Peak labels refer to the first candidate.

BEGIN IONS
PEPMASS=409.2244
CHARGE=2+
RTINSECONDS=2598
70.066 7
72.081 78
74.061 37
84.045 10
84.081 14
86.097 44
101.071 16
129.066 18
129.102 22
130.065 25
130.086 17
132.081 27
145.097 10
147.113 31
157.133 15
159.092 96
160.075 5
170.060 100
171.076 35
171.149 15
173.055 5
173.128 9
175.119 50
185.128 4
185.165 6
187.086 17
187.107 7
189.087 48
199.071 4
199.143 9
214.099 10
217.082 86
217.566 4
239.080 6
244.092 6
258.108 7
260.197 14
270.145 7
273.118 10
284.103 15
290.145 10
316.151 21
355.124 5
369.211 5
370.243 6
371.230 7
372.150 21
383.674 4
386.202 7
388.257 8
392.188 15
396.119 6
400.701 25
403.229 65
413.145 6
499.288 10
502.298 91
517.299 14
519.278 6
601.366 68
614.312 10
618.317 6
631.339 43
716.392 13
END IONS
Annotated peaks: immonium V = 72.081, a1 = 74.061, immonium L/I = 86.097, int VV-CO = 171.149, y1 = 175.119, a2 = 189.087, b2-H2O = 199.071, int VV = 199.143, b2 = 217.082, y2-NH3 = 273.118, y2 = 290.145, b3 = 316.151, y3-NH3 = 386.202, y3 = 403.229, y4 = 502.298, y5 = 601.366, y6 = 716.392
Putative peptide: TDVVIDR
Certainty: secure, 99%
Modifications: none; Calculated mass: 816.4341 Da; Explained intensity: 46%; From protein: Normal mucosa of esophagus-specific gene 1 protein (Nmes1, Q810Q5); Location: 38-44; Observed mass: 816.434 Da; Order not fixed by the main ion series: none

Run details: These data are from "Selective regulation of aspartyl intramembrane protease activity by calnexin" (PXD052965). organism=Mus musculus. Conditions of this sample: material: testis; treatment: immunoprecipitation with anti-SPPL2c beads; extract: 0.5% DDM lysate, on-bead tryptic digest. Digest: trypsin. The experiment used Q Exactive HF as its mass spectrometer.